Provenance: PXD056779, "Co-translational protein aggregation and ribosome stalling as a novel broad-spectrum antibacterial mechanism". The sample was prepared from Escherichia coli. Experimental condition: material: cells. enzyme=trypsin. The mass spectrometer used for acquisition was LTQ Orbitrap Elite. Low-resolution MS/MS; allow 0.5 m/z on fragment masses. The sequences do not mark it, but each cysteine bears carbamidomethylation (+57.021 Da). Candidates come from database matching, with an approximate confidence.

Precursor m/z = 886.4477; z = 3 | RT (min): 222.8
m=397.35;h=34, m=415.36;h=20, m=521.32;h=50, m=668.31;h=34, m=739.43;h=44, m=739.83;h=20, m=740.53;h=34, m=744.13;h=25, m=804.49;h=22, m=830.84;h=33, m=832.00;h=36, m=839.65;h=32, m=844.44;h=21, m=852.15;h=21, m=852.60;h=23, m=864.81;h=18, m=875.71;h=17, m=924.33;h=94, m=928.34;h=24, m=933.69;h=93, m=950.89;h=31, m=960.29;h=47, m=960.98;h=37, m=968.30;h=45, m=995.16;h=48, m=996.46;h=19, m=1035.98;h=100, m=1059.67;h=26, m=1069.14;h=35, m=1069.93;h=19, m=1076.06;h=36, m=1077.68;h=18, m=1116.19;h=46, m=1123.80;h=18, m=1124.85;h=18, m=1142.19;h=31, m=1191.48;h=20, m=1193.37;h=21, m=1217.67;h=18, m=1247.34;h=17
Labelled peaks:
y5: 521.32
y6: 668.31
y7: 739.43
y8: 852.60
y15 2+: 864.81
b4: 415.36
b11: 1191.48
b13 2+: 739.83
b15 2+: 839.65
b17 2+: 960.29
b19 2+: 1069.14
b4-H2O: 397.35
b23-H2O 2+: 1247.34
Candidates, best first:
1. TITVQDAAEFDWTQAQLAFFVAGK	strong
Formula: C123H181N29O37 | Precursor mass error: +1.5 ppm | Intensity explained: 29% | Bond coverage: 9 of 23 | Taxon: Escherichia coli | Order not shown by the fragments: T1-V4, Q5-E9, F10-D11, W12-T13, Q14-A15, F20-K24